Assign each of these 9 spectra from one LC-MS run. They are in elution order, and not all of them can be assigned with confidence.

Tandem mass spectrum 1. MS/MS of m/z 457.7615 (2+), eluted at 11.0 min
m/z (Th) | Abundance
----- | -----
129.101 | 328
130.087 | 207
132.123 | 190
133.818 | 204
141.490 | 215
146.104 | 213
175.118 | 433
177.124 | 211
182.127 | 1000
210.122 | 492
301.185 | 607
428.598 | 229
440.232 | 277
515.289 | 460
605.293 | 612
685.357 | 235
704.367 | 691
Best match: no confident match
Measured neutral mass: 913.508 Da

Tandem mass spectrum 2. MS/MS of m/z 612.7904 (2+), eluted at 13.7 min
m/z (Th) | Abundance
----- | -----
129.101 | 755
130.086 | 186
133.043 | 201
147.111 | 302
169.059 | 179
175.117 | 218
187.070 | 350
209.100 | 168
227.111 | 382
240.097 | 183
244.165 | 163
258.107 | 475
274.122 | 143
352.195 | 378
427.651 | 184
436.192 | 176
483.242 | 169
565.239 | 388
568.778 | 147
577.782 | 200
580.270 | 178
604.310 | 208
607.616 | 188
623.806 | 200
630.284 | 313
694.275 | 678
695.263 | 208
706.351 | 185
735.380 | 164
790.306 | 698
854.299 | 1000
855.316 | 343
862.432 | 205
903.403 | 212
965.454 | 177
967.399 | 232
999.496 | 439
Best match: no confident match
Measured neutral mass: 1223.566 Da

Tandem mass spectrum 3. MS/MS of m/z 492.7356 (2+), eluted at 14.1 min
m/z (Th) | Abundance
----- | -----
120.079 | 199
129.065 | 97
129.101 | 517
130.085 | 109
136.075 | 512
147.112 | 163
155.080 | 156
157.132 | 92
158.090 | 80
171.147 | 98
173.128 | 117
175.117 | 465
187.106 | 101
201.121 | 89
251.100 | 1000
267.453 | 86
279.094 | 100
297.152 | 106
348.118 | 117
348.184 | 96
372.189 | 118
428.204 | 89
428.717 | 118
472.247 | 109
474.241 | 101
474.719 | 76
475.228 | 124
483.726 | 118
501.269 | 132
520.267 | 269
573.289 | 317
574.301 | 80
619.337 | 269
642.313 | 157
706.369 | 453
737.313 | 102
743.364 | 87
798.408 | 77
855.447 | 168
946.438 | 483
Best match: DYSVTANSK
Chance of being right: 0.90
Chemical formula: C41H65N11O17
Protein match: L-lactate dehydrogenase B chain (LDHB, P07195)
Measured neutral mass: 983.457 Da
Explained peaks: 147.11 [y1]; 348.18 [y3]; 520.27 [y5]; 619.34 [y6]; 706.37 [y7]; 279.09 [b2]; 129.10 [y1-H2O]; 130.09 [y1-NH3]; 348.12 [b3-H2O]; 251.10 [a2]; 483.73 [prec-H2O++]; 173.13 [internal VT-CO]; 187.11 [internal SV]; 201.12 [internal VT]; 136.08 [Imm-Y]

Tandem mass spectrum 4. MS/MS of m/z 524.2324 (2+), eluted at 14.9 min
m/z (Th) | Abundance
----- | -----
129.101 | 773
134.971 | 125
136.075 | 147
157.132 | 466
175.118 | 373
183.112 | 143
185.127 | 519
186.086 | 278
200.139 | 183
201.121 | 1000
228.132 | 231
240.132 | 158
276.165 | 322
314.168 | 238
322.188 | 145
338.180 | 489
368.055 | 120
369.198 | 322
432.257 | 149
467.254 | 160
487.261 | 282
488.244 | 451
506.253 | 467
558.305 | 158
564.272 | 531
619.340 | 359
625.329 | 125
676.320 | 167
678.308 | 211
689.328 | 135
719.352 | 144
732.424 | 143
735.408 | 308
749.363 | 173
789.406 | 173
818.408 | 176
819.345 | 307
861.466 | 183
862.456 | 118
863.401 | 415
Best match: no reliable match
Measured neutral mass: 1046.450 Da

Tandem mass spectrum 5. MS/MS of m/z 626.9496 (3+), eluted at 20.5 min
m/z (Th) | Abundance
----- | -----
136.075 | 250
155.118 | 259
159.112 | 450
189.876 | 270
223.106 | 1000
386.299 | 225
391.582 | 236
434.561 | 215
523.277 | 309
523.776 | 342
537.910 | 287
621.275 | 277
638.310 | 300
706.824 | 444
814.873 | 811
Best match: SYSEHDDERVNFPQR
Chance of being right: 0.90
Chemical formula: C79H115N25O29
Protein match: Nuclear RNA export factor 1 (NXF1, Q9UBU9)
Measured neutral mass: 1877.827 Da
Explained peaks: 523.28 [y8++]; 638.31 [y10++]; 706.82 [y11++]; 814.87 [y13++]; 223.11 [a2]; 621.28 [prec-NH3+++]; 136.08 [Imm-Y]; 523.78 [y8++ isotope]

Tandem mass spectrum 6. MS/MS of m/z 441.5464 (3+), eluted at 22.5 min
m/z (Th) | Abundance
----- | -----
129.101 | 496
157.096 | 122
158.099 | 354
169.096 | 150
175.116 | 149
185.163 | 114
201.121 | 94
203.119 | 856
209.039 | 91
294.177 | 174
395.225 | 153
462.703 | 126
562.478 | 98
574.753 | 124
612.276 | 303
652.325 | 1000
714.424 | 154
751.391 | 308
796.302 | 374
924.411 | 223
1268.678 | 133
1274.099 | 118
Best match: VGELKDDDFER
Chance of being right: 0.85
Close rivals: something unlisted 0.15
Chemical formula: C56H87N15O22
Protein match: Dual specificity mitogen-activated protein kinase kinase 2 (MAP2K2, P36507)
Measured neutral mass: 1321.617 Da
Explained peaks: 175.12 [y1]; 796.30 [y6]; 924.41 [y7]; 462.70 [y7++]; 612.28 [y10++]; 157.10 [b2]; 574.75 [b10++]; 129.10 [a2]

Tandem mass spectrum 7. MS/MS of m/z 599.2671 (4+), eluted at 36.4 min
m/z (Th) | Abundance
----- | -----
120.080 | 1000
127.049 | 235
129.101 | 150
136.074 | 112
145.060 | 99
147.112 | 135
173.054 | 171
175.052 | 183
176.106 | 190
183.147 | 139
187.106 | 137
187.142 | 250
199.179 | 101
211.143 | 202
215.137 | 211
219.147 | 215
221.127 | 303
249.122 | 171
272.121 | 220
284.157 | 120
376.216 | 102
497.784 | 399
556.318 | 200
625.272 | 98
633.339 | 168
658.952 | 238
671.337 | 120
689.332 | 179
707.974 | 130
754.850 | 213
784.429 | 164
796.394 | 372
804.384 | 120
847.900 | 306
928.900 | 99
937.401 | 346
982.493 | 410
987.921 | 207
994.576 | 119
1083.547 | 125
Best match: no peptide assigned
Measured neutral mass: 2393.039 Da

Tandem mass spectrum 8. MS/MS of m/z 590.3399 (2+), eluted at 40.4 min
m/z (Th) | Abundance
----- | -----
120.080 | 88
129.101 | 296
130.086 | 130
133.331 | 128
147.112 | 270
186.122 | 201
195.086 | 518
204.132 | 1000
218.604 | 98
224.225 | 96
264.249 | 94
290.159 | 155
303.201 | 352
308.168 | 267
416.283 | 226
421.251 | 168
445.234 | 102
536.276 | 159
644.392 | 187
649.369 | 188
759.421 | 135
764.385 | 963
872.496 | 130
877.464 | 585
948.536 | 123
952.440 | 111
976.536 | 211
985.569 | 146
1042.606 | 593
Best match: no reliable match
Measured neutral mass: 1178.665 Da

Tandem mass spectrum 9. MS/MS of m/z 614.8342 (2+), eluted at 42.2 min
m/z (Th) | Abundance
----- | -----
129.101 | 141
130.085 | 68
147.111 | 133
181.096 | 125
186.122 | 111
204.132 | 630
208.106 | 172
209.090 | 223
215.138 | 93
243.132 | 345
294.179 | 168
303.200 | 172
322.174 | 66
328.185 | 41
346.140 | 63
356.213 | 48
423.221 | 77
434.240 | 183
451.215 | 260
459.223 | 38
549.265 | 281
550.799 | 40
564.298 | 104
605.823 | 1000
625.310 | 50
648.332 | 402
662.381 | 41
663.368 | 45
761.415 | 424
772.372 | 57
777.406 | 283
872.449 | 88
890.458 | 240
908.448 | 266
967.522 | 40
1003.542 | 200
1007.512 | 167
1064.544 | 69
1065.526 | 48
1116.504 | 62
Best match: unassigned
Measured neutral mass: 1227.654 Da

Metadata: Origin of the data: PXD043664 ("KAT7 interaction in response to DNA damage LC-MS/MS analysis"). Organism(s): Homo sapiens. Conditions of this sample: strain: HCT116; material: cells, KAT7 immunoprecipitate; extract: anti-KAT7 immunoprecipitation. The protease used was trypsin. Run on Orbitrap Exploris 480, fragmented with HCD.